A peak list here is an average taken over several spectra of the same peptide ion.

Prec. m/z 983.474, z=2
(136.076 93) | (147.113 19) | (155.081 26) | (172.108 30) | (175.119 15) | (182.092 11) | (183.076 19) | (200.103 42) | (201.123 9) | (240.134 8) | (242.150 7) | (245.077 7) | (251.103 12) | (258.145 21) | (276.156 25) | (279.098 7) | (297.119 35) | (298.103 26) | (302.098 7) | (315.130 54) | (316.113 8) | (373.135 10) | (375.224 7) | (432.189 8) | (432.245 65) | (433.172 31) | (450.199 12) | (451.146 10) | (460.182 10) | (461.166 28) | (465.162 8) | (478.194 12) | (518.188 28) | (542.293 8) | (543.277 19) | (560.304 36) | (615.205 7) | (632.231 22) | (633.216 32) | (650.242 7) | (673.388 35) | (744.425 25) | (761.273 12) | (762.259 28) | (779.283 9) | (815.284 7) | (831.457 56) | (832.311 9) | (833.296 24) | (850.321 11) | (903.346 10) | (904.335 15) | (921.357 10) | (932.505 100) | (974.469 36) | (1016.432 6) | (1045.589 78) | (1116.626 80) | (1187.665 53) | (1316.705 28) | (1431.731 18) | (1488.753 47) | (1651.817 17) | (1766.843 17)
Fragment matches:
147.113  y1
276.156  y2
375.224  y3
432.245  y4
560.304  y5
673.388  y6
744.425  y7
831.457  y8
932.505  y9
1045.589  y10
1116.626  y11
1187.665  y12
1316.705  y13
1431.731  y14
1488.753  y15
1651.817  y16
1766.843  y17
200.103  b2
315.130  b3
478.194  b4
650.242  b6
779.283  b7
850.321  b8
921.357  b9
258.145  y2-H2O
542.293  y5-H2O
543.277  y5-NH3
182.092  b2-H2O
183.076  b2-NH3
297.119  b3-H2O
298.103  b3-NH3
460.182  b4-H2O
461.166  b4-NH3
518.188  b5-NH3
632.231  b6-H2O
633.216  b6-NH3
761.273  b7-H2O
762.259  b7-NH3
832.311  b8-H2O
833.296  b8-NH3
903.346  b9-H2O
904.335  b9-NH3
1016.432  b10-H2O
172.108  a2
450.199  a4
974.469  parent-H2O(2+)
242.150  int LQ
245.077  int DE
251.103  int DY-CO
279.098  int DY
302.098  int GDE
316.113  int DEA
373.135  int GDEA
451.146  int DYGD
465.162  int YGDE
136.076  Imm-Y
Candidate sequences: {"QADYGDEAALTSALQGVEK": "near certain"}
Modifications: none; Molecular formula: C83H132N22O33; Monoisotopic mass: 1964.9327 Da; Intensity explained: 93%; From protein: Quinone oxidoreductase 2 (qorB, P39315); Position in protein: 50-68

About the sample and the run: This one is from Escherichia coli. Fragmentation: HCD.